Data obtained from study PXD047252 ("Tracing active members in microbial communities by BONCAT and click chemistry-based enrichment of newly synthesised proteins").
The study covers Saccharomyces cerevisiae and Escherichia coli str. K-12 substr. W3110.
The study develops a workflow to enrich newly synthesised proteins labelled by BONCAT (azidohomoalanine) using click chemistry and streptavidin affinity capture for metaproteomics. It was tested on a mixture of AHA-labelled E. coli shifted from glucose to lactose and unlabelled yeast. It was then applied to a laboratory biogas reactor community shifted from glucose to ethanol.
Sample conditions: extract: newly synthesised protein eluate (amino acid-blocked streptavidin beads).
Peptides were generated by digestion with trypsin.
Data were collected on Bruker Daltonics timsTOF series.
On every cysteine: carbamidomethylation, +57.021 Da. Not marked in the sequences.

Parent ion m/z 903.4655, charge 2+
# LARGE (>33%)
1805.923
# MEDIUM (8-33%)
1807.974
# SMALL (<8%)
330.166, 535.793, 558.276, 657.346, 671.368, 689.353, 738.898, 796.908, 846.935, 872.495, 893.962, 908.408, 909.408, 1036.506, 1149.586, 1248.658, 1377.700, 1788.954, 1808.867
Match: ITDVEVLKAQFEEER
Confidence: 0.99
Calculated monoisotopic mass: 1804.9207 Da
Mass error: -2.4 ppm
Bond coverage: 7 of 14
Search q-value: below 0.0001
Protein match: Elongation factor Ts (tsf, P0A6P3)
Position in protein: 105-119
Protein's organism: Escherichia coli
Measured neutral mass: 1804.916 Da
Order not shown by the fragments: T2-D3, A9-R15
Peak annotations: precursor+ 1805.923 | y7+ 908.408 | y8+ 1036.506 | b6+ 657.346 | y11++ 689.353 | y9+ 1149.586 | b3+ 330.166 | b5+ 558.276 | y14++ 846.935 | y10+ 1248.658 | y11+ 1377.700